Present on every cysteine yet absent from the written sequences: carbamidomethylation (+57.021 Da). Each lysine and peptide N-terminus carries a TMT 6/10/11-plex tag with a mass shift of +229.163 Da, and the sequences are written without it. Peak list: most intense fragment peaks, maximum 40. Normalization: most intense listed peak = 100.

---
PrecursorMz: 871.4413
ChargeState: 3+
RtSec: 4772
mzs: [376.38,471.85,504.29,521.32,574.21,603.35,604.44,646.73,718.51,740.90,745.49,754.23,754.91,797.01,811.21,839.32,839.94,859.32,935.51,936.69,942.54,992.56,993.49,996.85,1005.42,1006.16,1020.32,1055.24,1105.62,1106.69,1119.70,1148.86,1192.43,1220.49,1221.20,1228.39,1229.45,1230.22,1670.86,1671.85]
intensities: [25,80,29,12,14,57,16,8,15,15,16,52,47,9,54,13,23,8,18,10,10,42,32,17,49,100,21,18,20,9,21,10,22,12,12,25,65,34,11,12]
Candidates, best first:
* SAGERPDVSYSEIGGCDVQK 99%
Monoisotopic mass: 2611.2954 Da; Precursor mass error: +2.6 ppm; Share of listed intensity explained: 61%; Cleavages seen: 12 of 19; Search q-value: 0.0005; From protein: 26S proteasome regulatory subunit 6B (PAPYR_3139, A0ABQ8UPX1); Organism: Paratrimastix pyriformis; Measured neutral mass: 2611.302 Da; Order taken from the database: A2-E4, R5-D7, S9-Y10, S11-E12, G15-C16
Explained peaks: b7^2+ (471.85) | y3 (603.35) | b13^2+ (811.21) | b12^2+ (754.23) | b17^2+ (1005.42) | y7 (992.56) | y7 M+1 (993.49) | y2 (504.29) | y1 (376.38) | y16^2+ (1020.32) | y8 (1105.62) | b18^2+ (1055.24) | y6 (935.51) | b12-H2O^2+ (745.49) | y3 M+1 (604.44) | y4 (718.51) | b4 (574.21) | b14^2+ (839.32) | y13 M+1 (1671.85) | b8^2+ (521.32) | y13 (1670.86) | b7 (942.54) | y19^2+ (1148.86) | y6 M+1 (936.69) | y8 M+1 (1106.69) | b10^2+ (646.73)

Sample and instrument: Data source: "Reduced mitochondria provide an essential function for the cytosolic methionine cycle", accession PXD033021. Sampled organism(s): Paratrimastix pyriformis. Sample conditions: material: cells; tmt channels: differential centrifugation subcellular fractions (LOPIT). Digestion of the proteins employed trypsin. Spectra were acquired by CID fragmentation; the instrument was Orbitrap Fusion. MS2 resolution: low (0.5 m/z tolerance).